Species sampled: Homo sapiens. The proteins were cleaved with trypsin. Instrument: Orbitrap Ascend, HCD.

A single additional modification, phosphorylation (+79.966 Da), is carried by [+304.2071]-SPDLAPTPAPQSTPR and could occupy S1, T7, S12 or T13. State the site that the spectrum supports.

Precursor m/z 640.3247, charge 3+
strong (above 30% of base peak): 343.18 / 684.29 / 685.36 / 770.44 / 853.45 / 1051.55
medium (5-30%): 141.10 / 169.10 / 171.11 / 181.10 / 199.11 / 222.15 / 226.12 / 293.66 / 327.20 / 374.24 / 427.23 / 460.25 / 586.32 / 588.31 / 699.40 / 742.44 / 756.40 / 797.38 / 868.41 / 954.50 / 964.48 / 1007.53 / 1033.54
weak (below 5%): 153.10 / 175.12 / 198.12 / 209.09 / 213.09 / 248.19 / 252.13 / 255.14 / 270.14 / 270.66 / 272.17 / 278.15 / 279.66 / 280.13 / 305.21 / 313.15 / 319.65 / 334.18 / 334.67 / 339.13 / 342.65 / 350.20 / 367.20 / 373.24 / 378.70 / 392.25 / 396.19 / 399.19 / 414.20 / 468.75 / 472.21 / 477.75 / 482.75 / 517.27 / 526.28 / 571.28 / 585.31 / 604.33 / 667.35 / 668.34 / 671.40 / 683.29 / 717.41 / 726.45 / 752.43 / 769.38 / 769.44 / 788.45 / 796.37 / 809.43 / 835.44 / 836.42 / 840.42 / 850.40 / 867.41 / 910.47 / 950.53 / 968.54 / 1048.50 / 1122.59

With the modification at S1, the peptide reads [+304.2071]-S[+79.9663]PDLAPTPAPQSTPR. S1, not T7, is consistent with b(3) at 684.29, b(5) at 868.41 and y(10) at 1051.55. b(3) at 684.29, y(8) at 853.45 and y(10) at 1051.55: consistent with S1, not with S12. When tested against b(3) at 684.29, y(8) at 853.45 and y(10) at 1051.55, the placement at S1 holds and the placement at T13 does not.

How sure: confident, 99%
Annotation:
* 175.12 = y(1) +R
* 272.17 = y(2) +P
* 460.25 = y(4) +ST
* 588.31 = y(5) +Q
* 685.36 = y(6) +P
* 343.18 = y(6)²⁺
* 756.40 = y(7) +A
* 378.70 = y(7)²⁺
* 853.45 = y(8) +P
* 427.23 = y(8)²⁺
* 954.50 = y(9) +T
* 477.75 = y(9)²⁺
* 1051.55 = y(10) +P
* 526.28 = y(10)²⁺
* 1122.59 = y(11) +A
* 472.21 = b(1) +[+304.2071]-S[+79.9663]
* 684.29 = b(3) +PD
* 797.38 = b(4) +L
* 868.41 = b(5) +A
* 255.14 = y(2)-NH3
* 571.28 = y(5)-NH3
* 667.35 = y(6)-H2O
* 668.34 = y(6)-NH3
* 334.18 = y(6)-H2O²⁺
* 334.67 = y(6)-NH3²⁺
* 835.44 = y(8)-H2O
* 836.42 = y(8)-NH3
* 468.75 = y(9)-H2O²⁺
* 1033.54 = y(10)-H2O
* 517.27 = y(10)-H2O²⁺
* 586.32 = b(3)-H3PO4
* 699.40 = b(4)-H3PO4
* 770.44 = b(5)-H3PO4
* 850.40 = b(5)-H2O
* 968.54 = b(7)-H3PO4
* 1048.50 = b(7)-H2O
* 769.38 = a(4)
* 840.42 = a(5)
* 141.10 = int(AP-CO)
* 169.10 = int(AP)
* 171.11 = int(PT-CO)
* 181.10 = int(PT-H2O)
* 198.12 = int(PQ-CO)
* 199.11 = int(PT)
* 213.09 = int(PD)
* 226.12 = int(PQ)
* 252.13 = int(APT-H2O)
* 270.14 = int(APT)
* 313.15 = int(PQS)
* 367.20 = int(APTP)
* 414.20 = int(PQST)
* 305.21 = cleaved tag